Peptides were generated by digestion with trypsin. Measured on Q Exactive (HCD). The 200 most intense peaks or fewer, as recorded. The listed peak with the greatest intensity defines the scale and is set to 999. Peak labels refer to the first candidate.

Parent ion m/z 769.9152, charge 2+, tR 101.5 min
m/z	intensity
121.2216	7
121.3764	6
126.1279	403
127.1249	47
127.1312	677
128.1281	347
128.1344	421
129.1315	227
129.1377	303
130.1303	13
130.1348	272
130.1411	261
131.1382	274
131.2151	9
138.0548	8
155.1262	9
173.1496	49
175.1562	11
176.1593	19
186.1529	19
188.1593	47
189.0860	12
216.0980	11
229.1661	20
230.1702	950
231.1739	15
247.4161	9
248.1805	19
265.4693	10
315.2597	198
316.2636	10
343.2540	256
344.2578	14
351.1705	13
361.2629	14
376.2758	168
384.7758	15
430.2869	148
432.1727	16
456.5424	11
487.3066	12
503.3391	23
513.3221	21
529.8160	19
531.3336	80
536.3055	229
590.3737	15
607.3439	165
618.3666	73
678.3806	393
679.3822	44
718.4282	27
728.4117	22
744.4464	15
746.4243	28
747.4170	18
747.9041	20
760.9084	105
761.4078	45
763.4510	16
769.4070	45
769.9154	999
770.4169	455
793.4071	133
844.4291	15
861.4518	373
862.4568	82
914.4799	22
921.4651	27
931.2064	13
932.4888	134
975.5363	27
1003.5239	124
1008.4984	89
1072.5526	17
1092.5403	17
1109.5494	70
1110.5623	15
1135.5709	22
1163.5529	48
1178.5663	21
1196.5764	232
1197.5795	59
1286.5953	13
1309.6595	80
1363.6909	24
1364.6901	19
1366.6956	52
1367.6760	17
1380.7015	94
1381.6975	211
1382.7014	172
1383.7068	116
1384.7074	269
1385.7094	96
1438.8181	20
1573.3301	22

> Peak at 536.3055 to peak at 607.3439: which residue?
The gap amounts to 71.0384; the matching residue is alanine (A) at residue mass 71.0371.

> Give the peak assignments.
m/z 376.2758: y1 +K[+229.1629]
m/z 536.3055: y2 +C[+57.0215]
m/z 607.3439: y3 +A
m/z 678.3806: y4 +A
m/z 793.4071: y5 +D
m/z 921.4651: y6 +Q
m/z 1008.4984: y7 +S
m/z 1109.5494: y8 +T
m/z 1196.5764: y9 +S
m/z 343.2540: b1 +[+229.1629]-L
m/z 430.2869: b2 +S
m/z 531.3336: b3 +T
m/z 618.3666: b4 +S
m/z 746.4243: b5 +Q
m/z 861.4518: b6 +D
m/z 932.4888: b7 +A
m/z 1003.5239: b8 +A
m/z 1163.5529: b9 +C[+57.0215]
m/z 1178.5663: y9-H2O
m/z 513.3221: b3-H2O
m/z 728.4117: b5-H2O
m/z 844.4291: b6-NH3
m/z 914.4799: b7-H2O
m/z 315.2597: a1
m/z 503.3391: a3
m/z 590.3737: a4
m/z 718.4282: a5
m/z 975.5363: a8
m/z 760.9084: parent-H2O^2
m/z 769.9154: parent^2
m/z 189.0860: internal-ST
m/z 216.0980: internal-SQ
m/z 432.1727: internal-TSQD
m/z 230.1702: tag ion
m/z 126.1279: tag reporter
m/z 127.1249: tag reporter
m/z 127.1312: tag reporter
m/z 128.1281: tag reporter
m/z 128.1344: tag reporter
m/z 129.1315: tag reporter
m/z 129.1377: tag reporter
m/z 130.1303: tag reporter
m/z 130.1348: tag reporter
m/z 130.1411: tag reporter
m/z 131.1382: tag reporter
m/z 231.1739: tag ion+i
m/z 316.2636: a1+i
m/z 344.2578: b1+i
m/z 679.3822: y4+i
m/z 761.4078: parent-H2O^2+i
m/z 770.4169: parent^2+i
m/z 862.4568: b6+i
m/z 1110.5623: y8+i
m/z 1197.5795: y9+i

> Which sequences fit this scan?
{"[+229.1629]-LSTSQDAAC[+57.0215]K[+229.1629]": 0.99}

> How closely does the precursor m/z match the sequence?
The deviation from the calculated m/z of 769.9161 is -1.1 ppm.

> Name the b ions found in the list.
b1, b2, b3, b4, b5, b6, b7, b8 and b9.

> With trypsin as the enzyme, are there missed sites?
No.